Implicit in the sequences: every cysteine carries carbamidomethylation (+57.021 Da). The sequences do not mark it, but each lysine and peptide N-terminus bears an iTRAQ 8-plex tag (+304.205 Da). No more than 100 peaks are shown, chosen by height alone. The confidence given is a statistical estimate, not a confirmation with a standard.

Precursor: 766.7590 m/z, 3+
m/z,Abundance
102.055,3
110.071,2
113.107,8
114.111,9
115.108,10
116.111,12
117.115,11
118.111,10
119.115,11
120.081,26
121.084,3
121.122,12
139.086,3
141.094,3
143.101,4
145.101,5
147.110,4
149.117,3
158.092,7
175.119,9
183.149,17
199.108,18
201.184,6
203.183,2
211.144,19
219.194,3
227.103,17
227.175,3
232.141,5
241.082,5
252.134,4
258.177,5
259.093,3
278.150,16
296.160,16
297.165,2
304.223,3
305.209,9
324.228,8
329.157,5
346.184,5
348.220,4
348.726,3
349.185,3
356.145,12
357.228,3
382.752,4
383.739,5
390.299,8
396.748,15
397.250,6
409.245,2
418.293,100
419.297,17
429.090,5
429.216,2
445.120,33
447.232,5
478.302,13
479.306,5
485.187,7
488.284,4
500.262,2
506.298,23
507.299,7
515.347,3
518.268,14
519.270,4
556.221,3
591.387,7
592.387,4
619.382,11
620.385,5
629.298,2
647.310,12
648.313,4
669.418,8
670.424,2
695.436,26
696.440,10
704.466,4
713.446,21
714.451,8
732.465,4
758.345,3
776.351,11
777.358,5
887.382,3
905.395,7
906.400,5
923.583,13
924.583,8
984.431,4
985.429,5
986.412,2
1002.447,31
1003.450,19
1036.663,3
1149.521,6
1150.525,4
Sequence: LPPTPLLLFPEEEATNGR 0.99
Modified residues: only the fixed ones
Elemental formula: C98[13C]7H168N25[15N]O31
Theoretical neutral mass: 2297.2574 Da
Bonds covered: 15 of 17
Residues whose order the peaks leave open: P3-T4, P5-L6
What each peak is: 102.055 is imm(E); 113.107 is tag reporter; 114.111 is tag reporter; 115.108 is tag reporter; 116.111 is tag reporter; 117.115 is tag reporter; 118.111 is tag reporter; 119.115 is tag reporter; 121.122 is tag reporter; 158.092 is y1-NH3; 175.119 is y1; 183.149 is internal PL-CO; 199.108 is internal PT; 211.144 is internal PL; 227.103 is internal PE; 227.175 is internal LL; 232.141 is y2; 241.082 is internal EE-H2O; 259.093 is internal EE; 278.150 is internal PPT-H2O; 296.160 is internal PPT; 297.165 is internal PPT isotope; 305.209 is whole tag; 324.228 is internal PLL; 329.157 is y3-NH3; 346.184 is y3; 356.145 is internal PEE; 390.299 is a1; 409.245 is internal PTPL; 418.293 is b1; 419.297 is b1 isotope; 429.216 is y4-H2O; 447.232 is y4; 485.187 is internal PEEE; 500.262 is y5-H2O; 506.298 is internal PPTPL; 507.299 is internal PPTPL isotope; 515.347 is b2; 518.268 is y5; 519.270 is y5 isotope; 556.221 is internal PEEEA; 619.382 is internal PPTPLL; 620.385 is internal PPTPLL isotope; 629.298 is y6-H2O; 647.310 is y6; 648.313 is y6 isotope; 695.436 is b4-H2O; 696.440 is b4-H2O isotope; 713.446 is b4; 714.451 is b4 isotope; 758.345 is y7-H2O; 776.351 is y7; 777.358 is y7 isotope; 887.382 is y8-H2O; 905.395 is y8; 906.400 is y8 isotope; 923.583 is b6; 924.583 is b6 isotope; 984.431 is y9-H2O; 985.429 is y9-NH3; 1002.447 is y9; 1003.450 is y9 isotope; 1036.663 is b7; 1149.521 is y10; 1150.525 is y10 isotope

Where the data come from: The sample was sourced from Rattus rattus. Experimental condition: material: INS-1E insulinoma cells; strain: INS-1E. Protease: trypsin. Note that the data were acquired on LTQ Orbitrap Velos with HCD fragmentation.